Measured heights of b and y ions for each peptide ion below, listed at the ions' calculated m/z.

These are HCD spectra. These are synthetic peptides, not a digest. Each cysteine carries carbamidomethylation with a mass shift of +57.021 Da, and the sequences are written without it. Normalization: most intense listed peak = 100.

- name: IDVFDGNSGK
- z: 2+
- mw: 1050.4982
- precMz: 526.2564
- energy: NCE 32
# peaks
> (147.11, 7) [y1+]
> (204.13, 9) [y2+]
> (229.12, 77) [b2+]
> (291.17, 20) [y3+]
> (328.19, 11) [b3+]
> (362.67, 2) [y7++]
> (405.21, 8) [y4+]
> (462.23, 51) [y5+]
> (577.26, 68) [y6+]
> (724.33, 100) [y7+]
> (823.39, 52) [y8+]
> (938.42, 54) [y9+]

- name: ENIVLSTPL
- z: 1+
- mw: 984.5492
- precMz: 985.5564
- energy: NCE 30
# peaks
> (229.15, 35) [y2+]
> (244.09, 49) [b2+]
> (330.20, 7) [y3+]
> (357.18, 100) [b3+]
> (456.25, 67) [b4+]
> (569.33, 17) [b5+]
> (656.36, 3) [b6+]
> (757.41, 4) [b7+]

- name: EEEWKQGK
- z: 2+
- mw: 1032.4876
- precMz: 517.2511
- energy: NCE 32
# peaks
> (147.11, 57) [y1+]
> (204.13, 53) [y2+]
> (259.09, 42) [b2+]
> (323.69, 33) [y5++]
> (332.19, 66) [y3+]
> (388.14, 16) [b3+]
> (388.21, 21) [y6++]
> (452.73, 15) [y7++]
> (460.29, 93) [y4+]
> (646.37, 100) [y5+]
> (775.41, 80) [y6+]
> (887.39, 14) [b7+]
> (904.45, 13) [y7+]